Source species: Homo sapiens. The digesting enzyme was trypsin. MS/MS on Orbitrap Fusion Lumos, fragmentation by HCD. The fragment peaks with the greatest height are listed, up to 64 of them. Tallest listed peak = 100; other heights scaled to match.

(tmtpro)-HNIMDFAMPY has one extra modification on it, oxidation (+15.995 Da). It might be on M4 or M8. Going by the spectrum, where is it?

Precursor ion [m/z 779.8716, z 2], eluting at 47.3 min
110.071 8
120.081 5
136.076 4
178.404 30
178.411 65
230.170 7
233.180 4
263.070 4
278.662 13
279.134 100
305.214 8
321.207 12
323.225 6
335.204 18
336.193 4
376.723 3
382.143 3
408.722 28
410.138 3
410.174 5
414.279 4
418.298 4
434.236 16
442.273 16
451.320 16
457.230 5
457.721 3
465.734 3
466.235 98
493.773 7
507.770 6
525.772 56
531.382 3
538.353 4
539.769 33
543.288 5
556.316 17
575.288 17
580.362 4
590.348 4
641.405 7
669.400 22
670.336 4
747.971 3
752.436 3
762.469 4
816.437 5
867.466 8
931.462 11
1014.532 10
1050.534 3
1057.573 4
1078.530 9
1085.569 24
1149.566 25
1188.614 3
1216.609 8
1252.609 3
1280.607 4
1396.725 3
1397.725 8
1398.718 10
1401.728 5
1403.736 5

Result: site M4, (tmtpro)-HNIM(ox)DFAMPY. On the basis of b5^2 at 466.235, b6^2 at 539.769 and b7 at 1149.566, the site that fits is M4, not M8.

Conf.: 99%
Annotation:
immonium H: 110.071
immonium F: 120.081
immonium Y: 136.076
internal-M(ox)D: 263.070
y2: 279.134
tag ion: 305.214
internal-M(ox)DF: 410.138
y3: 410.174
a1: 414.279
b1: 442.273
b5-H2O^2: 457.230
b5-NH3^2: 457.721
b5^2: 466.235
b6^2: 539.769
b2: 556.316
b7^2: 575.288
a3: 641.405
b3: 669.400
b4-CH4SO: 752.436
b4: 816.437
b5-CH4SO: 867.466
b5: 931.462
b6-CH4SO: 1014.532
a6: 1050.534
b6: 1078.530
b7-CH4SO: 1085.569
b7: 1149.566
b8-CH4SO: 1216.609
a8: 1252.609
b8: 1280.607